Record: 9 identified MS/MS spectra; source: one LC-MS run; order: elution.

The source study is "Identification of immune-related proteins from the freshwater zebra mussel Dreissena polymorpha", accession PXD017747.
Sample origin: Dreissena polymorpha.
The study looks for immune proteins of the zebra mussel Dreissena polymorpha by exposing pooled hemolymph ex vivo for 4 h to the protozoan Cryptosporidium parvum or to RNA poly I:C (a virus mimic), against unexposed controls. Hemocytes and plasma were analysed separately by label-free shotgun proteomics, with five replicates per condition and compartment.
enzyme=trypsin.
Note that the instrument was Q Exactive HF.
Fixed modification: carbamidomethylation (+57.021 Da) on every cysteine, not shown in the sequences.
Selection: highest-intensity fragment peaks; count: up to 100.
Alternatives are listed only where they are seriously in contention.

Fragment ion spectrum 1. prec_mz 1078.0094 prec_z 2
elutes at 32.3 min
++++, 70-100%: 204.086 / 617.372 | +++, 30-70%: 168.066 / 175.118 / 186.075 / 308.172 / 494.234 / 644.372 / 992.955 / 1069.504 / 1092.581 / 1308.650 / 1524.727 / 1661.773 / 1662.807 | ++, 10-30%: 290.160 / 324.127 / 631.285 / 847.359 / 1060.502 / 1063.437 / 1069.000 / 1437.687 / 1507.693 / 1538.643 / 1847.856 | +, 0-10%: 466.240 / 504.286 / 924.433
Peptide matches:
* GIHGEHSESEGGVFDLSNKR | high
Elemental formula: C90H139N29O33 | Backbone bonds with an ion: 10 of 19
Ions assigned: y1 = 175.118, y4 = 504.286, y5 = 617.372, y10 = 1092.581, y12 = 1308.650, y13 = 1437.687, y14 = 1524.727, y15 = 1661.773, y17 = 1847.856, y17++ = 924.433, y18++ = 992.955, b3 = 308.172, b5 = 494.234, b6 = 631.285, b8 = 847.359, b10 = 1063.437, b15 = 1538.643, y14-NH3 = 1507.693, b3-H2O = 290.160, a5 = 466.240, prec-H2O++ = 1069.000, prec-NH3++ = 1069.504, int HGE = 324.127

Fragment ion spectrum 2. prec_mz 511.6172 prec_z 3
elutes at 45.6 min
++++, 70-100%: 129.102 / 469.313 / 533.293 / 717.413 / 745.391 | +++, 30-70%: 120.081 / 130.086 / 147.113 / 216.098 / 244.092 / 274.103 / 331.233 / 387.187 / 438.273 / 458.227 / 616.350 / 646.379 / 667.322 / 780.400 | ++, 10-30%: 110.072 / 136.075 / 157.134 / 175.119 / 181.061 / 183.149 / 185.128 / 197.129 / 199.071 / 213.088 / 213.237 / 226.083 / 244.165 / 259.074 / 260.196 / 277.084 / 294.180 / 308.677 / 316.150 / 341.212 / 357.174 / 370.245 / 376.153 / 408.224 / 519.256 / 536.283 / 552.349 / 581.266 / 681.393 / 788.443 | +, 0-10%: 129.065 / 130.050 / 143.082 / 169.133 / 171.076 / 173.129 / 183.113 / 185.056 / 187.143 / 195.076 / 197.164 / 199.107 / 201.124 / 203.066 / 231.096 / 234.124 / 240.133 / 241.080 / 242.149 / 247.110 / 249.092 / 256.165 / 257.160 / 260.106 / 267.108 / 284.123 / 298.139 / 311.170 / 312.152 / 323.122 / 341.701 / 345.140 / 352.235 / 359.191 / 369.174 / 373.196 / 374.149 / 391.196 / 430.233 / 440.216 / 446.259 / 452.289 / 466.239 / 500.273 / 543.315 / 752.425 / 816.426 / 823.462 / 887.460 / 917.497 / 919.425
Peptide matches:
* KQIVM[Oxidation]EAALSDAIK | high
Elemental formula: C66H117N17O22S | Backbone bonds with an ion: 12 of 13
Ions assigned: y1 = 147.113, y2 = 260.196, y3 = 331.233, y4 = 446.259, y5 = 533.293, y6 = 646.379, y7 = 717.413, y8 = 788.443, y9 = 917.497, b2 = 257.160, b3 = 370.245, b4 = 469.313, b5 = 616.350, b5++ = 308.677, b6 = 745.391, b6++ = 373.196, b7 = 816.426, b8 = 887.460, y1-H2O = 129.102, y1-NH3 = 130.086, b2-NH3 = 240.133, b2-H2O++ = 120.081, b3-H2O = 352.235, b4-NH3 = 452.289, b5-CH4SO = 552.349, b6-CH4SO = 681.393, b7-CH4SO = 752.425, b8-CH4SO = 823.462, int AAL = 256.165, int SDA = 274.103, int LSD-H2O = 298.139, int LSD = 316.150, int VM[Oxidation]E = 376.153, int ALSD = 387.187

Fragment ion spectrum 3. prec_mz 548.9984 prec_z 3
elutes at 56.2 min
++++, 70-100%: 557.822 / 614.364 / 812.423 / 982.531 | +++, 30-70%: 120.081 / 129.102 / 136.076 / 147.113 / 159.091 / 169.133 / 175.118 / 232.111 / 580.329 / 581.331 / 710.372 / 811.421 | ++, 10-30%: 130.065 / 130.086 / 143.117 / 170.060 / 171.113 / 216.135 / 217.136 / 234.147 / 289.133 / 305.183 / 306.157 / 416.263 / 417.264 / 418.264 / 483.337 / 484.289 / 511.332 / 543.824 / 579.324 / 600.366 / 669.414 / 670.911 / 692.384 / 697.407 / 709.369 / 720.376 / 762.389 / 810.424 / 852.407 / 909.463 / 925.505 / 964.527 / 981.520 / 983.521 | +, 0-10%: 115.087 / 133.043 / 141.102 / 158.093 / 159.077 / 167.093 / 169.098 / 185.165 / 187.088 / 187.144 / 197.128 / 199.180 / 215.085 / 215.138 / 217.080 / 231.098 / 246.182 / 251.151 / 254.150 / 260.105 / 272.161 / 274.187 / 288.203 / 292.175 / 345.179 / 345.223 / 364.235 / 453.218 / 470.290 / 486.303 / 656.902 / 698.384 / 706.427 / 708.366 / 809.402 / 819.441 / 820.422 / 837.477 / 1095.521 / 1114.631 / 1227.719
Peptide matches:
* RLRPETTLFIIASK | fairly high
Elemental formula: C75H129N21O20 | Backbone bonds with an ion: 6 of 13
Ions assigned: y1 = 147.113, y2 = 234.147, y3 = 305.183, y4 = 418.264, b8++ = 484.289, b9 = 1114.631, b9++ = 557.822, b10 = 1227.719, b10++ = 614.364, b11++ = 670.911, b12++ = 706.427, y1-H2O = 129.102, y1-NH3 = 130.086, y2-H2O = 216.135, int IAS-H2O = 254.150, int IAS = 272.161, immonium F = 120.081

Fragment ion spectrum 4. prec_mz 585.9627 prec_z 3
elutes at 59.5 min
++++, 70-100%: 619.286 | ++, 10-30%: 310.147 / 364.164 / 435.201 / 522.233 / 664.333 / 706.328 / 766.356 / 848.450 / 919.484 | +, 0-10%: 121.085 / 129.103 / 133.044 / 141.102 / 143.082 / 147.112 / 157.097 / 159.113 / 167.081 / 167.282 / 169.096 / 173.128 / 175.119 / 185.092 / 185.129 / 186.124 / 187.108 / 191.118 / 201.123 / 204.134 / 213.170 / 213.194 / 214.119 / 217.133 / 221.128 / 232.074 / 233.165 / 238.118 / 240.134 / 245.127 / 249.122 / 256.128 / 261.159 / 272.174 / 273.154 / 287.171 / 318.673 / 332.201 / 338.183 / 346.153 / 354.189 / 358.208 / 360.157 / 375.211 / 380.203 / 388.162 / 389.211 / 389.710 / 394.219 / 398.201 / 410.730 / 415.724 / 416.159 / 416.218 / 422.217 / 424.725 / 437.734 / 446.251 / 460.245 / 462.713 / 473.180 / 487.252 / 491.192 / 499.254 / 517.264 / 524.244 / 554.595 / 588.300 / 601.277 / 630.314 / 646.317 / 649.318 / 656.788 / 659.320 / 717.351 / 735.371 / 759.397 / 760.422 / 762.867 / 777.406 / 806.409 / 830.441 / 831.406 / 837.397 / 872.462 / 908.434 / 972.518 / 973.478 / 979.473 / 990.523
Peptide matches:
* TGKETFLAAAFPSACGK | high
Elemental formula: C78H122N20O24S | Backbone bonds with an ion: 14 of 16
Ions assigned: y1 = 147.112, y2 = 204.134, y3 = 364.164, y4 = 435.201, y5 = 522.233, y6 = 619.286, y6++ = 310.147, y7 = 766.356, y8 = 837.397, y9 = 908.434, y10 = 979.473, y14++ = 735.371, b3 = 287.171, b4 = 416.218, b5 = 517.264, b6 = 664.333, b7 = 777.406, b7++ = 389.211, b8 = 848.450, b8++ = 424.725, b9 = 919.484, b9++ = 460.245, b10 = 990.523, y1-H2O = 129.103, y2-H2O = 186.124, y2-NH3 = 187.108, y3-H2O = 346.153, y6-H2O = 601.277, b4-H2O = 398.201, b5-H2O = 499.254, b6-H2O = 646.317, b7-H2O = 759.397, b7-H2O++ = 380.203, b8-H2O = 830.441, b8-H2O++ = 415.724, b10-H2O = 972.518, b10-NH3++ = 487.252, int AA = 143.082, int PS-CO = 157.097, int PS-H2O = 167.081, int PS = 185.092, int LA = 185.129, int AAA = 214.119, int FP-CO = 217.133, int TF-CO = 221.128, int AC = 232.074, int FL-CO = 233.165, int PSA-H2O = 238.118, int FP = 245.127, int TF = 249.122, int PSA = 256.128, int FL = 261.159, int PSAC = 416.159, int PSACG = 473.180, immonium C(cam) = 133.044

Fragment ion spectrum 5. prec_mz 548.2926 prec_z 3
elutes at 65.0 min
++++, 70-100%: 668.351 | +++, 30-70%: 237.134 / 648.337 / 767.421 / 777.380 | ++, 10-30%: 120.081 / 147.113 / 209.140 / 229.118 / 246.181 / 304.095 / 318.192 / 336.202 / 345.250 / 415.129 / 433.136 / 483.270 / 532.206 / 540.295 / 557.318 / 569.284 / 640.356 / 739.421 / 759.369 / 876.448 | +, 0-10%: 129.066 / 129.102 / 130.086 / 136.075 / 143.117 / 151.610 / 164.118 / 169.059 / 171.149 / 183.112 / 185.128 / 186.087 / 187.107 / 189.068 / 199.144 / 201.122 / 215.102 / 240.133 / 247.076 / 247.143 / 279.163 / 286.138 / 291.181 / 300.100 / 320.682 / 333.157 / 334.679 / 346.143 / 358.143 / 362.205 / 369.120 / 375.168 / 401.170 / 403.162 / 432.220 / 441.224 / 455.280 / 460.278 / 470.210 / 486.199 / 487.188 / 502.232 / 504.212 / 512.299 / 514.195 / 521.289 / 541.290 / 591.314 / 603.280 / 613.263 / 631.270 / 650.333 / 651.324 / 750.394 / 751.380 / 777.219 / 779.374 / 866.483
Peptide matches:
* HVVFGQVVEGMDVVK | high
Elemental formula: C74H119N19O21S | Backbone bonds with an ion: 13 of 14
Ions assigned: y1 = 147.113, y2 = 246.181, y3 = 345.250, y4 = 460.278, y5 = 591.314, y6 = 648.337, y7 = 777.380, y8 = 876.448, b2 = 237.134, b3 = 336.202, b4 = 483.270, b5 = 540.295, b6 = 668.351, b6++ = 334.679, b7 = 767.421, b8 = 866.483, y1-H2O = 129.102, y1-NH3 = 130.086, y7-H2O = 759.369, b3-H2O = 318.192, b6-H2O = 650.333, b6-NH3 = 651.324, b7-NH3 = 750.394, a2 = 209.140, a5 = 512.299, a6 = 640.356, a7 = 739.421, int VV-CO = 171.149, int GQ = 186.087, int DV-CO = 187.107, int GM = 189.068, int VV = 199.144, int VE-CO = 201.122, int DV = 215.102, int VE = 229.118, int MD = 247.076, int VF = 247.143, int VEG = 286.138, int GMD = 304.095, int FGQ = 333.157, int MDV = 346.143, int GMDV = 403.162, int VFGQ = 432.220, int EGMD = 433.136, immonium F = 120.081

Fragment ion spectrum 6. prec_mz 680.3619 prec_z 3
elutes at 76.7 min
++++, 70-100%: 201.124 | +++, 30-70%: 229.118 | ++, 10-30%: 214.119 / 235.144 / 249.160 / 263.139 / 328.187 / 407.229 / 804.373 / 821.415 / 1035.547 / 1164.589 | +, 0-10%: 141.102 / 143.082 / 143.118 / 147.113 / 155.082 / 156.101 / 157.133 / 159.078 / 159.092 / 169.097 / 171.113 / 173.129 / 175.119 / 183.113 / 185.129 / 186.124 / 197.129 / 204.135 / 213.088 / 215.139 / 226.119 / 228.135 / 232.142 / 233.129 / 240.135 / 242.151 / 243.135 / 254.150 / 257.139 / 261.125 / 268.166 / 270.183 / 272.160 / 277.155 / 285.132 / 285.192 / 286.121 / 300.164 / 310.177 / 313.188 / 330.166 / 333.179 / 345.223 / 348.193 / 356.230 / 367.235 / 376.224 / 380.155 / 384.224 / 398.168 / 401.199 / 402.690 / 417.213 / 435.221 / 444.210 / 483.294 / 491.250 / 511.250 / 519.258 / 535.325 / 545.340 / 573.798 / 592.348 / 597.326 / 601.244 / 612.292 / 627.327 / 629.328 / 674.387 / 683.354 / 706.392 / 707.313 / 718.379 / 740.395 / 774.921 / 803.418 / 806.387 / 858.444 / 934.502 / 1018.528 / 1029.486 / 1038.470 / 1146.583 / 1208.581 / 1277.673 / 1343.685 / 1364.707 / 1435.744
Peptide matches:
* DIVYIASLETLDNGKPYK | high
Elemental formula: C93H147N21O30 | Backbone bonds with an ion: 16 of 17
Ions assigned: y1 = 147.113, y2 = 310.177, y3 = 407.229, y4 = 535.325, y4++ = 268.166, y5 = 592.348, y6 = 706.392, y7 = 821.415, y8 = 934.502, y9 = 1035.547, y10 = 1164.589, y11 = 1277.673, y12 = 1364.707, y13 = 1435.744, y13++ = 718.379, y14++ = 774.921, b2 = 229.118, b3 = 328.187, b4 = 491.250, y9-NH3 = 1018.528, y10-H2O = 1146.583, y10-H2O++ = 573.798, a2 = 201.124, int IA-CO = 157.133, int AS = 159.078, int IA = 185.129, int GK = 186.124, int TL-H2O = 197.129, int TL = 215.139, int PY-CO = 233.129, int VY-CO = 235.144, int LE = 243.135, int YI-CO = 249.160, int IAS-H2O = 254.150, int PY = 261.125, int VY = 263.139, int IAS = 272.160, int YI = 277.155, int SLE = 330.166, int YIA = 348.193, int IVY = 376.224, int YIAS = 435.221, int TLDN = 444.210

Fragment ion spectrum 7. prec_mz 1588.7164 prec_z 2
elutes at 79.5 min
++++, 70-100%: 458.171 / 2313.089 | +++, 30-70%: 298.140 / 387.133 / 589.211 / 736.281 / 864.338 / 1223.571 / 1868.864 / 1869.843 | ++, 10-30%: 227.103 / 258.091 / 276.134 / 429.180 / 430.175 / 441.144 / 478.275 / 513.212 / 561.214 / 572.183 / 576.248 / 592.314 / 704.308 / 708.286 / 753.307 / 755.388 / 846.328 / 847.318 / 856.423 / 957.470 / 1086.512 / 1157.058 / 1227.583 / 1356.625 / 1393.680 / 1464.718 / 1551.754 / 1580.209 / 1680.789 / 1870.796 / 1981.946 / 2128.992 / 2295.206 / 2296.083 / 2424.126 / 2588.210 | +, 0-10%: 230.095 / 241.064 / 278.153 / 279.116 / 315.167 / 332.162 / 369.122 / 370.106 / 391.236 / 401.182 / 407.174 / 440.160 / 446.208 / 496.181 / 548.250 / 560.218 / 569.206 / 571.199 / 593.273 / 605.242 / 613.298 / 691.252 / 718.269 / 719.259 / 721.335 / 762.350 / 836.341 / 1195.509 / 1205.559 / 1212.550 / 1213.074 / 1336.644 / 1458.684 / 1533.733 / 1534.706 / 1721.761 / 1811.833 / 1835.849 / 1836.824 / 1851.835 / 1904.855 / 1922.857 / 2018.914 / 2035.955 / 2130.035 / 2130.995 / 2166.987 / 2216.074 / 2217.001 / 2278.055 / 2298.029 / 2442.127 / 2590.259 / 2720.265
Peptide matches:
* CPEAMFQPSFLGMESAGIHETTYNSIMK | high
Elemental formula: C138H210N34O44S4 | Backbone bonds with an ion: 23 of 27
Ions assigned: y2 = 278.153, y3 = 391.236, y4 = 478.275, y5 = 592.314, y7 = 856.423, y8 = 957.470, y9 = 1086.512, y10 = 1223.571, y11 = 1336.644, y12 = 1393.680, y13 = 1464.718, y14 = 1551.754, y15 = 1680.789, y16 = 1811.833, y17 = 1868.864, y18 = 1981.946, y19 = 2128.992, y21 = 2313.089, y21++ = 1157.058, y23 = 2588.210, b2 = 258.091, b3 = 387.133, b4 = 458.171, b5 = 589.211, b6 = 736.281, b7 = 864.338, y10-H2O = 1205.559, y14-H2O = 1533.733, y14-NH3 = 1534.706, y17-NH3 = 1851.835, y21-NH3 = 2296.083, y22-NH3 = 2424.126, y22-NH3++ = 1212.550, b3-H2O = 369.122, b4-H2O = 440.160, b5-H2O = 571.199, b6-H2O = 718.269, b7-H2O = 846.328, b7-NH3 = 847.318, a2 = 230.095, a4 = 430.175, a5 = 561.214, a6 = 708.286, a7 = 836.341, prec-NH3++ = 1580.209, int PE = 227.103, int FQ = 276.134, int MF = 279.116, int PEA = 298.140, int NSI = 315.167, int PSF = 332.162, int MFQ = 407.174, int PEAM = 429.180, int NSIM = 446.208, int PEAMF = 576.248, int PEAMFQ = 704.308

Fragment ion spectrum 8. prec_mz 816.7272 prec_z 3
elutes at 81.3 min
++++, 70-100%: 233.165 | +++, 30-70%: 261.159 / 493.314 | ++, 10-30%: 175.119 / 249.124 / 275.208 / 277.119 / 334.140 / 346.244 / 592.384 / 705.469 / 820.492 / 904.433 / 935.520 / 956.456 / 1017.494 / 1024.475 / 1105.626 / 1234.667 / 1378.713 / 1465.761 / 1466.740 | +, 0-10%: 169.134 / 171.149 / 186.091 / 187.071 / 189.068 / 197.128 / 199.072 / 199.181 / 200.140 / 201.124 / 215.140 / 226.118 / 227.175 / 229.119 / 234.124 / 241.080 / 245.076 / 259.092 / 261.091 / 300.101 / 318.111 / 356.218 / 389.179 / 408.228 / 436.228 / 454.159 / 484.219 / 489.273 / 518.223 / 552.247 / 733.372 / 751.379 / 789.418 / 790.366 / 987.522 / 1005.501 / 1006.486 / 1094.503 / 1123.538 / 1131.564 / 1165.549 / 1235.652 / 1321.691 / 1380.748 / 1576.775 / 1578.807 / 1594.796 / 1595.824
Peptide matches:
* FIFEGMEESGSEGLDDLVFAKK | high
Elemental formula: C110H166N24O37S | Backbone bonds with an ion: 16 of 21
Ions assigned: y2 = 275.208, y3 = 346.244, y4 = 493.314, y5 = 592.384, y6 = 705.469, y7 = 820.492, y8 = 935.520, y10 = 1105.626, y11 = 1234.667, y12 = 1321.691, y13 = 1378.713, y14 = 1465.761, y14++ = 733.372, y15 = 1594.796, y18++ = 956.456, y20++ = 1094.503, b2 = 261.159, b3 = 408.228, y15-H2O = 1576.775, a2 = 233.165, int EG = 187.071, int GM = 189.068, int AK = 200.140, int LD-CO = 201.124, int LD = 229.119, int EE-H2O = 241.080, int FE-CO = 249.124, int EE = 259.092, int ME = 261.091, int FE = 277.119, int EGM-H2O = 300.101, int EGM = 318.111, int FEG = 334.140

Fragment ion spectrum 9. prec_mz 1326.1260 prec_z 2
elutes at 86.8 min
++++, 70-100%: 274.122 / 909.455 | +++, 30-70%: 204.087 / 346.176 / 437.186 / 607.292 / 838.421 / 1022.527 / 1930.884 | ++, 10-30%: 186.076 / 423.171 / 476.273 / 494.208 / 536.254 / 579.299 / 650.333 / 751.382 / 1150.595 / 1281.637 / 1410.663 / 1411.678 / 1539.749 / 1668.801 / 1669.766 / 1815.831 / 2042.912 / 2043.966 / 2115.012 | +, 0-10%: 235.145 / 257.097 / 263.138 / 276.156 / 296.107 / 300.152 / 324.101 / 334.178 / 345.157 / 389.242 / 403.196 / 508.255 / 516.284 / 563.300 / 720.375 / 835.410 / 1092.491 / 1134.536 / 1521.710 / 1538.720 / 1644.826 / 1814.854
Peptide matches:
* LCYVALDFDQEM[Oxidation]QIASTSSSLEK | fairly high
Elemental formula: C113H179N27O42S2 | Backbone bonds with an ion: 17 of 22
Ions assigned: y2 = 276.156, y3 = 389.242, y4 = 476.273, y5 = 563.300, y6 = 650.333, y7 = 751.382, y8 = 838.421, y9 = 909.455, y10 = 1022.527, y11 = 1150.595, y15 = 1669.766, b2 = 274.122, b3 = 437.186, b4 = 536.254, b5 = 607.292, b6 = 720.375, b7 = 835.410, a5 = 579.299, int YV-CO = 235.145, int YV = 263.138, int CY-CO = 296.107, int CY = 324.101, int YVA = 334.178, int CYV = 423.171, int CYVA = 494.208